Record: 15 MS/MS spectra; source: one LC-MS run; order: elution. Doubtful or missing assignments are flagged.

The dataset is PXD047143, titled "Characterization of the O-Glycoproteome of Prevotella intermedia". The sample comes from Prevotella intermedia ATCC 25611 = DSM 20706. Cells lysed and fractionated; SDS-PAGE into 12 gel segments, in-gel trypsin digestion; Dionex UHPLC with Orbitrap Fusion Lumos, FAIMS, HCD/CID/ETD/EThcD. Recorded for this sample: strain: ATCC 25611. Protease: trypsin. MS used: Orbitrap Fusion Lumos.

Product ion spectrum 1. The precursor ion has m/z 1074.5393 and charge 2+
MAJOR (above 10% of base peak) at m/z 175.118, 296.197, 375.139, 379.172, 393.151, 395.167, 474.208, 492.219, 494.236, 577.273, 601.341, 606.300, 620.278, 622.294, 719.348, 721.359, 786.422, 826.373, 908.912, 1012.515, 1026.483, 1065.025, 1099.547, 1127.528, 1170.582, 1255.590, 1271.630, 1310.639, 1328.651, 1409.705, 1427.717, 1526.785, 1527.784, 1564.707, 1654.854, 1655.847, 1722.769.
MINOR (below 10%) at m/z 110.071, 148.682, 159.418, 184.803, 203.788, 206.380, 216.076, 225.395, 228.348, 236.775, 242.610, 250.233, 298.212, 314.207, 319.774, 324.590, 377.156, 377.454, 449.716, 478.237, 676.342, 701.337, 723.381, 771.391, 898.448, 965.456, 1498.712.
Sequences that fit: {"[Acetyl]-AGSHVQVVGTASPEGGAALNQR": 0.80}
What each peak is: 1328.651 is y14 | 1012.515 is y10 | 1427.717 is y15 | 1099.547 is y11 | 1170.582 is y12 | 1655.847 is y17 M+1 | 721.359 is b7 | 1527.784 is y16 M+1 | 786.422 is y8 | 1526.785 is y16 | 1654.854 is y17 | 1271.630 is y13 | 175.118 is y1 | 395.167 is b4 | 622.294 is b6 | 1310.639 is y14-H2O | 494.236 is b5 | 601.341 is y5 | 1409.705 is y15-H2O | 110.071 is imm. H | 377.156 is b4-H2O | 701.337 is b15-H2O^2

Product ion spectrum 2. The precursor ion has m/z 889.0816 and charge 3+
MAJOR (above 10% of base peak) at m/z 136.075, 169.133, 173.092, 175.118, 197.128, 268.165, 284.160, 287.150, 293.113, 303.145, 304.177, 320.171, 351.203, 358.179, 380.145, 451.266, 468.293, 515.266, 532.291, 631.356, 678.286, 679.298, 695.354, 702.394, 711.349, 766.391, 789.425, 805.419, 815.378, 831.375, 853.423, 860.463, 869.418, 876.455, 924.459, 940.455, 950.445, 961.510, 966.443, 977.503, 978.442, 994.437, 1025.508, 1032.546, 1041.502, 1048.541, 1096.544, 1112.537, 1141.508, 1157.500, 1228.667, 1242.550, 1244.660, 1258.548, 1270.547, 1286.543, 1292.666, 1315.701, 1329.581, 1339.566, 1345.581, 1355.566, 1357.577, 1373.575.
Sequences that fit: {"FRP[Oxidation]NEGNYYESPVATASAYPLM[Oxidation]R": 0.60}
What each peak is: 136.075 is imm. Y | 789.425 is y7-CH4SO | 532.291 is y4 | 853.423 is y7 | 961.510 is y9-CH4SO | 468.293 is y4-CH4SO | 1286.543 is b10 | 169.133 is int(PV-CO) | 1032.546 is y10-CH4SO | 1373.575 is b11 | 994.437 is b8 | 1025.508 is y9 | 358.179 is int(PLM[Oxidation]) | 860.463 is y8-CH4SO | 197.128 is int(PV) | 695.354 is y5 | 1355.566 is b11-H2O | 1096.544 is y10 | 1228.667 is y12-CH4SO | 924.459 is y8 | 831.375 is b7 | 268.165 is int(PVA) | 766.391 is y6 | 631.356 is y5-CH4SO | 1157.500 is b9 | 304.177 is b2 | 287.150 is b2-NH3 | 702.394 is y6-CH4SO | 1345.581 is a11 | 966.443 is y17-NH3^2 | 293.113 is int(YE) | 1292.666 is y12 | 175.118 is y1 | 284.160 is int(SPV) | 380.145 is int(YES) | 173.092 is int(AT) | 515.266 is y4-NH3 | 1258.548 is a10 | 678.286 is b11-H2O^2 | 1315.701 is y13-CH4SO

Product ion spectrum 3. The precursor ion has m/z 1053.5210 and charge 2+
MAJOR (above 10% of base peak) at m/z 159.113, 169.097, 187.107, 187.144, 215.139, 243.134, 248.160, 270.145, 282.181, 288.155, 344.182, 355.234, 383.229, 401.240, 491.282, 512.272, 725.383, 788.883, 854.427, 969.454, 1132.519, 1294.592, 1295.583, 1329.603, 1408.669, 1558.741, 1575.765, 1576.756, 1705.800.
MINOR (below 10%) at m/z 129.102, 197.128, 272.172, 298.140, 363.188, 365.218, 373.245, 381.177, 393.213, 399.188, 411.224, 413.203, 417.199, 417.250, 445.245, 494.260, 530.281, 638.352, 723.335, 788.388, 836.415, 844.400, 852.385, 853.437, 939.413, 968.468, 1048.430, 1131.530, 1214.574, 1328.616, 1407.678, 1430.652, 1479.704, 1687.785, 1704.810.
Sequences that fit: {"SVTIEPAIYYDQ[Deamidated]SFKDTK": 0.98}
What each peak is: 1576.756 is y13 | 288.155 is b3 | 270.145 is b3-H2O | 383.229 is b4-H2O | 1295.583 is y10 | 187.144 is int(TI-CO) | 215.139 is int(TI) | 187.107 is b2 | 1132.519 is y9 | 788.883 is y13^2 | 159.113 is a2 | 169.097 is b2-H2O | 1705.800 is y14 | 725.383 is y6 | 344.182 is int(TIE) | 854.427 is y7 | 248.160 is y2 | 282.181 is int(PAI) | 512.272 is b5-H2O | 1408.669 is y11 | 243.134 is int(IE) | 969.454 is y8 | 401.240 is b4 | 1558.741 is y13-H2O | 491.282 is y4 | 638.352 is y5 | 129.102 is y1-H2O | 1687.785 is y14-H2O | 363.188 is y3 | 1479.704 is y12 | 373.245 is a4 | 530.281 is b5 | 836.415 is y7-H2O | 445.245 is int(PAIY) | 723.335 is int(PAIYYD) | 298.140 is int(EPA) | 844.400 is y14-H2O^2 | 197.128 is int(TI-H2O) | 411.224 is int(IEPA)

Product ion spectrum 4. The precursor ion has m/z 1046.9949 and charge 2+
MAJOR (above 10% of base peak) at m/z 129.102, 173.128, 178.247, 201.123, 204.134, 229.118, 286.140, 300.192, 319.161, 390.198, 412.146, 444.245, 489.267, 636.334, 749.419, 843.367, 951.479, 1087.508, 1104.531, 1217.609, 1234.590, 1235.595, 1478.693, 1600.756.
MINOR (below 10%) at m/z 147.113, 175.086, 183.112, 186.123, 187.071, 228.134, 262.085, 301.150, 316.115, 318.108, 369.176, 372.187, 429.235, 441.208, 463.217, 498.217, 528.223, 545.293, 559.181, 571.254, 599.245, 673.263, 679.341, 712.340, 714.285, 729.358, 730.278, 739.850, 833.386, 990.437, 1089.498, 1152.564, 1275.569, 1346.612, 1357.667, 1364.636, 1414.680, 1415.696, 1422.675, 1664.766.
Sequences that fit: {"TVVEGEGGM[Oxidation]IH[Oxidation]SDIFVADGK": 0.90}
What each peak is: 390.198 is y4 | 201.123 is b2 | 204.134 is y2 | 173.128 is a2 | 489.267 is y5 | 636.334 is y6 | 319.161 is y3 | 229.118 is int(VE) | 300.192 is b3 | 1104.531 is y10 | 1478.693 is y14 | 1217.609 is y11 | 286.140 is int(VEG) | 129.102 is y1-H2O | 1087.508 is y10-NH3 | 951.479 is y9 | 749.419 is y7 | 1600.756 is y16-CH4SO | 372.187 is y4-H2O | 186.123 is y2-H2O | 1664.766 is y16 | 739.850 is y14^2 | 1357.667 is y13-CH4SO | 429.235 is b4 | 147.113 is y1 | 187.071 is int(EG) | 183.112 is b2-H2O | 301.150 is y3-H2O | 262.085 is int(GGM[Oxidation]) | 316.115 is int(EGE) | 463.217 is int(SDIF)

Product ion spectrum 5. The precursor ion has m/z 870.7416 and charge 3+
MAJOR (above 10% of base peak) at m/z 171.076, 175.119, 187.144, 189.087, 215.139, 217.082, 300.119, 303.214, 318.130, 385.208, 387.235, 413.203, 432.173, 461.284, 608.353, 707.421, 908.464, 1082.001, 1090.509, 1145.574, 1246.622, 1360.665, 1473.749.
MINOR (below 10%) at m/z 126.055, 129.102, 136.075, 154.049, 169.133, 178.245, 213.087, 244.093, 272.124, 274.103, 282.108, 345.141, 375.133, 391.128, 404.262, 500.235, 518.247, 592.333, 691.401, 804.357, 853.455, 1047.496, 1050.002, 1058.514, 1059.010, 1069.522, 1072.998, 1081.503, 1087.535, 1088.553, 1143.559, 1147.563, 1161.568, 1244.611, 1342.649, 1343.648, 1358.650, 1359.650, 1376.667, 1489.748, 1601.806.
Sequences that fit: {"SETISTQDM[Oxidation]QLNTGW[Dioxidation]YVFGTKR": 0.90}
What each peak is: 217.082 is b2 | 300.119 is b3-H2O | 318.130 is b3 | 608.353 is y5 | 189.087 is a2 | 187.144 is int(TI-CO) | 461.284 is y4 | 707.421 is y6 | 1360.665 is y11 | 175.119 is y1 | 1145.574 is y9 | 413.203 is b4-H2O | 1246.622 is y10 | 1473.749 is y12 | 215.139 is int(TI) | 432.173 is int(STQD) | 1090.509 is y18^2 | 387.235 is y3-NH3 | 1082.001 is y18-NH3^2 | 303.214 is y2 | 136.075 is imm. Y | 1059.010 is y18-CH4SO^2 M+1 | 1343.648 is y11-NH3 | 1088.553 is y8 | 345.141 is int(TQD) | 1081.503 is y18-H2O^2 | 1058.514 is y18-CH4SO^2 | 1342.649 is y11-H2O | 244.093 is int(QD) | 391.128 is int(QDM[Oxidation]) | 404.262 is y3 | 1601.806 is y13 | 853.455 is y7-NH3 | 500.235 is b5-H2O | 518.247 is b5

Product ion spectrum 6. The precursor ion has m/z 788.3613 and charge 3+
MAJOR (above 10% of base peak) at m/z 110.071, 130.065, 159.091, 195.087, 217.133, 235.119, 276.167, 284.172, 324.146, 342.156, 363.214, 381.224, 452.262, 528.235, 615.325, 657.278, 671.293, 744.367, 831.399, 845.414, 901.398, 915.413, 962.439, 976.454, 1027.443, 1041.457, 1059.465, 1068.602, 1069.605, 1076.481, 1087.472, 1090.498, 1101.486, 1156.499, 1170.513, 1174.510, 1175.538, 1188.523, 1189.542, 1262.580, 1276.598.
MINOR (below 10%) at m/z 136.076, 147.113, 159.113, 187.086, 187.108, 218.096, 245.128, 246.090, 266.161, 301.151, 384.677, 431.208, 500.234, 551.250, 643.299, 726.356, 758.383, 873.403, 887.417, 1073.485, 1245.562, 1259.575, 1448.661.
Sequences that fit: {"HGFWE[Methyl]PFWSVNMSEYAPHK": 0.85}
What each peak is: 381.224 is y3 | 159.091 is imm. W | 671.293 is b5 | 915.413 is b7 | 1076.481 is y9 | 831.399 is y7 | 235.119 is int(PH) | 615.325 is y5 | 452.262 is y4 | 1262.580 is y11 | 284.172 is y2 | 1170.513 is b9-H2O | 363.214 is y3-H2O | 1059.465 is y9-NH3 | 962.439 is y8 | 195.087 is b2 | 528.235 is b4 | 342.156 is b3 | 1101.486 is b8 | 110.071 is imm. H | 1188.523 is b9 | 744.367 is y6 | 217.133 is int(PF-CO) | 324.146 is b3-H2O | 266.161 is y2-H2O | 245.128 is int(PF) | 431.208 is int(PFW) | 643.299 is a5 | 384.677 is b6^2 | 136.076 is imm. Y | 187.108 is int(SV) | 301.151 is int(SVN) | 159.113 is int(SV-CO) | 1448.661 is y12 | 887.417 is a7 | 1245.562 is y11-NH3 | 246.090 is int(NM) | 147.113 is y1 | 551.250 is b8^2 | 218.096 is int(NM-CO) | 726.356 is y6-H2O

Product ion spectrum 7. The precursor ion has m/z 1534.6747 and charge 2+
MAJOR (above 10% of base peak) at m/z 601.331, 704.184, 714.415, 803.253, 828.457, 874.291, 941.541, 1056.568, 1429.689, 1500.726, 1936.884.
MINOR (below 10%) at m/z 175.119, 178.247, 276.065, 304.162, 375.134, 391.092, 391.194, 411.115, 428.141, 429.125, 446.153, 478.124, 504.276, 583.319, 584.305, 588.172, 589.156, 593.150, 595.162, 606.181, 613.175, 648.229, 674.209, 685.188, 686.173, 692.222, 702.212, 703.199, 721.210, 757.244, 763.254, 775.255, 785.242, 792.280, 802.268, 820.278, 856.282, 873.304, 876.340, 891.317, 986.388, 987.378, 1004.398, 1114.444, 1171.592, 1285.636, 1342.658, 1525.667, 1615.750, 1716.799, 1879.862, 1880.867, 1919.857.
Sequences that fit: {"QN[Deamidated]SDC[Carbamidomethyl]DVAIQGYTDASGNDDINIPLSER": 0.98}
What each peak is: 601.331 is y5 | 704.184 is b6-NH3 | 941.541 is y8 | 828.457 is y7 | 1500.726 is y14 | 803.253 is b7-NH3 | 1056.568 is y9 | 1936.884 is y18 | 874.291 is b8-NH3 | 1429.689 is y13 | 714.415 is y6 | 1342.658 is y12 | 703.199 is b6-H2O | 1716.799 is y16 | 391.194 is y3 | 175.119 is y1 | 802.268 is b7-H2O | 429.125 is b4-NH3 | 446.153 is b4 | 891.317 is b8 | 1615.750 is y15 | 589.156 is b5-NH3 | 820.278 is b7 | 428.141 is b4-H2O | 873.304 is b8-H2O | 584.305 is y5-NH3 | 1171.592 is y10 | 1525.667 is precursor-H2O^2 | 1004.398 is b9 | 721.210 is b6 | 391.092 is int(DC[Carbamidomethyl]D) | 987.378 is b9-NH3 | 1285.636 is y11 | 986.388 is b9-H2O | 478.124 is int(N[Deamidated]SDC[Carbamidomethyl]) | 276.065 is int(DC[Carbamidomethyl]) | 304.162 is y2 | 375.134 is int(C[Carbamidomethyl]DV) | 1880.867 is y17 M+1 | 504.276 is y4 | 583.319 is y5-H2O | 1114.444 is b10-H2O | 792.280 is a7 | 1879.862 is y17 | 588.172 is b5-H2O | 606.181 is b5 | 1919.857 is y18-NH3

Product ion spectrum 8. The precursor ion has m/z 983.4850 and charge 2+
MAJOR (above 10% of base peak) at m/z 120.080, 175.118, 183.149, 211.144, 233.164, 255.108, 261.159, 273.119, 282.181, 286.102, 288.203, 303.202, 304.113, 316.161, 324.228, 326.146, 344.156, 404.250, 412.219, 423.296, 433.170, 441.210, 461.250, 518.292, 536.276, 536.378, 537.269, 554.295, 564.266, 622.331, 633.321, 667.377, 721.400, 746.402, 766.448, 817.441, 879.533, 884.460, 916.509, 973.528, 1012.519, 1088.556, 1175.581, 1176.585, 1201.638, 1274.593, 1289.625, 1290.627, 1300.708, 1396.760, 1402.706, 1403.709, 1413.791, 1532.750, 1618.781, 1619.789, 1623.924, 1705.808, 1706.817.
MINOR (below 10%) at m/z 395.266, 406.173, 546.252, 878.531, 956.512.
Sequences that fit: {"IFSSEINYQYVGSW[Trp->Kynurenin]LR": 0.90}
What each peak is: 1290.627 is y10 M+1 | 1289.625 is y10 | 622.331 is y5 | 1176.585 is y9 M+1 | 1012.519 is y8 | 233.164 is a2 | 884.460 is y7 | 1175.581 is y9 | 721.400 is y6 | 1706.817 is y14 M+1 | 120.080 is imm. F | 261.159 is b2 | 1402.706 is y11 | 1705.808 is y14 | 304.113 is int(SSE) | 1619.789 is y13 M+1 | 286.102 is int(SSE-H2O) | 175.118 is y1 | 564.266 is b5 | 461.250 is y3-NH3 | 288.203 is y2 | 1618.781 is y13 | 406.173 is int(NYQ) | 546.252 is b5-H2O

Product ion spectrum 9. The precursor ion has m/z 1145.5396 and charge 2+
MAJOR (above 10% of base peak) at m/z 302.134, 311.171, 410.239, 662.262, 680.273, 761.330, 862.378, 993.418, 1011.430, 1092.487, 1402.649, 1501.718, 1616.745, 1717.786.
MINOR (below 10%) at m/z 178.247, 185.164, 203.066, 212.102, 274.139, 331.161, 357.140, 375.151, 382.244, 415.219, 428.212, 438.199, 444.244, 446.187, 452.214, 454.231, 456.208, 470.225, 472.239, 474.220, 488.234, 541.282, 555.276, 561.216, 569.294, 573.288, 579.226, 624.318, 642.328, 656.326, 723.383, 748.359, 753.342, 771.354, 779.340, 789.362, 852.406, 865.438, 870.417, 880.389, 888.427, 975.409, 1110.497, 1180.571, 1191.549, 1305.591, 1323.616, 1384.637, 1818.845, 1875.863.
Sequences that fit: unidentified

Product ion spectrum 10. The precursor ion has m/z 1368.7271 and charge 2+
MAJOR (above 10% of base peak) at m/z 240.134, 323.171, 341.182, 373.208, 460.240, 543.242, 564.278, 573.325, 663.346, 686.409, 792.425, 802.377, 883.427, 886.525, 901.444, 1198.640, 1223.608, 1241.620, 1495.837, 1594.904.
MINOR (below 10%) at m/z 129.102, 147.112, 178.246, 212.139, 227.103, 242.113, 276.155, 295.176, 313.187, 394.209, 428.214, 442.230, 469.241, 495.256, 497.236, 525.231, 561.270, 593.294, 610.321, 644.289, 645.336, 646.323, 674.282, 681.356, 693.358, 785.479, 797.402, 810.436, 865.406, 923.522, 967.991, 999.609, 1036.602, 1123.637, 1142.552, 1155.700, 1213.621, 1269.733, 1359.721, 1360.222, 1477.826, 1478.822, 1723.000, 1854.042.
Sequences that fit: {"[Delta:H(2)C(2)]-VNTPGSVSDMKVPENGVLTVLISPEK": 0.90}
What each peak is: 1495.837 is y14 | 1241.620 is b12 | 460.240 is y4 | 373.208 is y3 | 341.182 is b3 | 240.134 is b2 | 686.409 is y6 | 543.242 is int(PGSVSD) | 1594.904 is y15 | 1198.640 is y23^2 | 663.346 is b7-H2O | 564.278 is b6-H2O | 323.171 is b3-H2O | 573.325 is y5 | 886.525 is y8 | 1223.608 is b12-H2O | 1360.222 is precursor-NH3^2 | 1723.000 is y16 | 497.236 is int(PENGV) | 999.609 is y9 | 227.103 is int(PE) | 610.321 is int(PENGVL) | 785.479 is y7 | 865.406 is b9-H2O | 313.187 is a3 | 442.230 is y4-H2O | 1854.042 is y17 | 129.102 is y1-H2O | 1155.700 is y11 | 242.113 is int(PGS) | 1142.552 is b11 | 495.256 is b5 | 1213.621 is a12 | 276.155 is y2 | 1478.822 is y14-NH3 | 428.214 is int(PGSVS) | 1477.826 is y14-H2O | 1269.733 is y12 | 1359.721 is precursor-H2O^2 | 147.112 is y1 | 212.139 is a2 | 681.356 is b7

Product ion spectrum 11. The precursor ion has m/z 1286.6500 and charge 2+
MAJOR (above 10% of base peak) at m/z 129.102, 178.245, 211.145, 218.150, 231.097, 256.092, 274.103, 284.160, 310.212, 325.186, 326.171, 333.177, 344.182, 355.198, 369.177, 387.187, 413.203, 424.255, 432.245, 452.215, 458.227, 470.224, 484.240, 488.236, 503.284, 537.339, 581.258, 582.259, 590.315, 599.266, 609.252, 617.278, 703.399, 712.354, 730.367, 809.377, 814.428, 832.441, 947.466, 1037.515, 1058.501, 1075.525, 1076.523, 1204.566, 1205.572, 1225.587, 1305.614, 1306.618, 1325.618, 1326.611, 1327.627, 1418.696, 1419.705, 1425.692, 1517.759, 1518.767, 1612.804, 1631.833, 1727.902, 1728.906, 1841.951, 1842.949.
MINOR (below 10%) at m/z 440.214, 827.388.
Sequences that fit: {"DASLTEINPLVITEQDELSAVDAK selected as M+1": 0.45, "DASLTEIN[Deamidated]PLVITEQDELSAVDAK": 0.30}
What each peak is under the best match: 1419.705 is y13 M+1 | 1728.906 is y16 M+1 | 1306.618 is y12 M+1 | 599.266 is b6-H2O | 947.466 is y9 | 832.441 is y8 | 1418.696 is y13 | 1305.614 is y12 | 590.315 is y6 | 1842.949 is y17 M+1 | 617.278 is b6 | 333.177 is y3 | 256.092 is b3-H2O | 218.150 is y2 | 1518.767 is y14 M+1 | 470.224 is b5-H2O | 503.284 is y5 | 1727.902 is y16 | 274.103 is b3 | 369.177 is b4-H2O | 387.187 is b4 | 703.399 is y7 | 424.255 is int(NPLV) | 1058.501 is y10-NH3 | 231.097 is int(TE) | 1076.523 is y10 M+1 | 432.245 is y4 | 1205.572 is y11 M+1 | 488.236 is b5 | 344.182 is int(LTE) | 310.212 is int(PLV) | 211.145 is int(PL) | 1075.525 is y10 | 1517.759 is y14 | 730.367 is b7 | 326.171 is int(LTE-H2O) | 1204.566 is y11 | 712.354 is b7-H2O | 129.102 is y1-H2O | 1037.515 is b10-NH3 | 325.186 is int(INP) | 814.428 is y8-H2O | 458.227 is int(TEIN) | 1841.951 is y17

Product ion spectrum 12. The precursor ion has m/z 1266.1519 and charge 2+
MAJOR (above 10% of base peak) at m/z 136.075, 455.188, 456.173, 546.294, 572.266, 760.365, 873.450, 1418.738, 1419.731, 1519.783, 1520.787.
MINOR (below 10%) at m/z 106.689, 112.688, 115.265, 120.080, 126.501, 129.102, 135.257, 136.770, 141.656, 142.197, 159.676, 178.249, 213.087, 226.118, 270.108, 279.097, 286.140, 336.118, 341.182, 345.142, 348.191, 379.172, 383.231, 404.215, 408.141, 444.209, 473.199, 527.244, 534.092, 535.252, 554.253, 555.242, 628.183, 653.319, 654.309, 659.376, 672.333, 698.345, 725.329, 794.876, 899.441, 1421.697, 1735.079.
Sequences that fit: {"QSAADVVLDITPTAIYLPQMGGE[Methyl]K": 0.40}
What each peak is: 760.365 is y7 | 456.173 is b5-NH3 | 1419.731 is y13 M+1 | 136.075 is imm. Y | 1418.738 is y13 | 455.188 is b5-H2O | 572.266 is b6 | 1520.787 is y14 M+1 | 873.450 is y8 | 1519.783 is y14 | 546.294 is int(PTAIY) | 555.242 is b6-NH3 | 535.252 is y5 | 226.118 is int(PQ) | 899.441 is b9 | 554.253 is b6-H2O | 653.319 is b7-H2O | 659.376 is int(PTAIYL) | 345.142 is int(SAAD) | 654.309 is b7-NH3 | 404.215 is y4 | 270.108 is b3-NH3 | 383.231 is int(PTAI) | 473.199 is b5 | 348.191 is int(AIY) | 286.140 is int(ADV) | 129.102 is y1-H2O

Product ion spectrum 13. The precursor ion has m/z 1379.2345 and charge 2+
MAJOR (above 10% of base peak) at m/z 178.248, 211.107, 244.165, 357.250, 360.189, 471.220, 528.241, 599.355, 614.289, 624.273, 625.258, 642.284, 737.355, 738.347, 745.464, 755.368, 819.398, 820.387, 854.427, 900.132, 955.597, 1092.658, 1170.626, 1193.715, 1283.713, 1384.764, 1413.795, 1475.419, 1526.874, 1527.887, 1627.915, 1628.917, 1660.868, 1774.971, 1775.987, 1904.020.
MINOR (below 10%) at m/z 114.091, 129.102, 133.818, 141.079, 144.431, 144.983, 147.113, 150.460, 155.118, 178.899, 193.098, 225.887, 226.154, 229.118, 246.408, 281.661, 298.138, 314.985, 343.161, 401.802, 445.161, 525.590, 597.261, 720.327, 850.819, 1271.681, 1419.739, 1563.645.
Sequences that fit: {"[Acetyl]-VSNQGNLVEFTLGYTHPIFLQLPK": 0.90}
What each peak is: 755.368 is b7 | 244.165 is y2 | 955.597 is y8 | 642.284 is b6 | 738.347 is b7-NH3 | 737.355 is b7-H2O | 1413.795 is y12 | 211.107 is b2-H2O | 1775.987 is y15 M+1 | 1628.917 is y14 M+1 | 625.258 is b6-NH3 | 1904.020 is y16 | 1774.971 is y15 | 1527.887 is y13 M+1 | 745.464 is y6 | 1627.915 is y14 | 1526.874 is y13 | 854.427 is b8 | 471.220 is b4 | 528.241 is b5 | 599.355 is int(PIFLQ) | 1092.658 is y9 | 624.273 is b6-H2O | 357.250 is y3 | 1193.715 is y10 | 614.289 is a6 | 129.102 is y1-H2O | 229.118 is b2 | 114.091 is a1 | 226.154 is y2-H2O | 343.161 is b3 | 147.113 is y1

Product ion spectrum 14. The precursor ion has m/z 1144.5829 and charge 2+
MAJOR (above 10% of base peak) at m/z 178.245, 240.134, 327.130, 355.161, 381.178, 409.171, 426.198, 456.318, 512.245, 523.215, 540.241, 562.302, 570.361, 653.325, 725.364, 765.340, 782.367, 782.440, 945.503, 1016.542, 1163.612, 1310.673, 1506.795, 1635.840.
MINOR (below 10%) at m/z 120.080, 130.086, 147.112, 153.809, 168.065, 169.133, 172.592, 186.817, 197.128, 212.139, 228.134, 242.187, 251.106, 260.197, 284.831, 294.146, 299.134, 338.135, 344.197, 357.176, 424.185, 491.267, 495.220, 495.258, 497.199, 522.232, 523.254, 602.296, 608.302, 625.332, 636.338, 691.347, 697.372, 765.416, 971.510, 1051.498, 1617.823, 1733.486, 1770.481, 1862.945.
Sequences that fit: {"[Delta:H(2)C(2)]-VNDANIEPVFFAYPDNPVLK": 0.85}
What each peak is: 540.241 is b5 | 782.440 is y7 | 355.161 is b3 | 653.325 is b6 | 1506.795 is y13 | 426.198 is b4 | 945.503 is y8 | 240.134 is b2 | 456.318 is y4 | 1310.673 is y11 | 1016.542 is y9 | 327.130 is int(PDN) | 523.215 is b5-NH3 | 1163.612 is y10 | 570.361 is y5 | 1635.840 is y14 | 512.245 is a5 | 409.171 is b4-NH3 | 782.367 is b7 | 562.302 is int(PVFFA) | 765.340 is b7-NH3 | 725.364 is int(PVFFAY) | 212.139 is a2 | 197.128 is int(PV) | 765.416 is y7-NH3 | 1617.823 is y14-H2O | 522.232 is b5-H2O | 625.332 is a6 | 169.133 is int(PV-CO) | 338.135 is b3-NH3 | 523.254 is int(PDNPV) | 491.267 is int(PVFF) | 120.080 is imm. F | 636.338 is int(PDNPVL) | 260.197 is y2 | 147.112 is y1 | 344.197 is int(PVF) | 228.134 is int(NI) | 424.185 is int(PDNP) | 357.176 is int(NIE) | 130.086 is y1-NH3 | 242.187 is y2-H2O

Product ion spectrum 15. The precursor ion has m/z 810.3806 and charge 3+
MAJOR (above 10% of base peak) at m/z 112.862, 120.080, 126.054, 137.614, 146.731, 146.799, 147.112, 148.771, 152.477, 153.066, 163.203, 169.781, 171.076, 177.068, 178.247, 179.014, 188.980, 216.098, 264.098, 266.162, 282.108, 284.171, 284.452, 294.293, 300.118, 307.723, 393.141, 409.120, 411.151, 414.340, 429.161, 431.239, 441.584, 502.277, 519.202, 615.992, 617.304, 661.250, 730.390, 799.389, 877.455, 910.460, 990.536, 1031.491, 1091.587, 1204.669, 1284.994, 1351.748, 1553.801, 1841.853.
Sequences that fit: {"[Acetyl]-EQEMTSQSDFITLFIDAFHK": 0.90}
What each peak is: 1091.587 is y9 | 877.455 is y7 | 120.080 is imm. F | 990.536 is y8 | 617.304 is y5 | 730.390 is y6 | 411.151 is b3-H2O | 429.161 is b3 | 502.277 is y4 | 284.171 is y2 | 282.108 is b2-H2O | 300.118 is b2 | 1553.801 is y13 | 1351.748 is y11 | 431.239 is y3 | 661.250 is b5 | 1204.669 is y10 | 266.162 is y2-H2O | 216.098 is int(SQ) | 147.112 is y1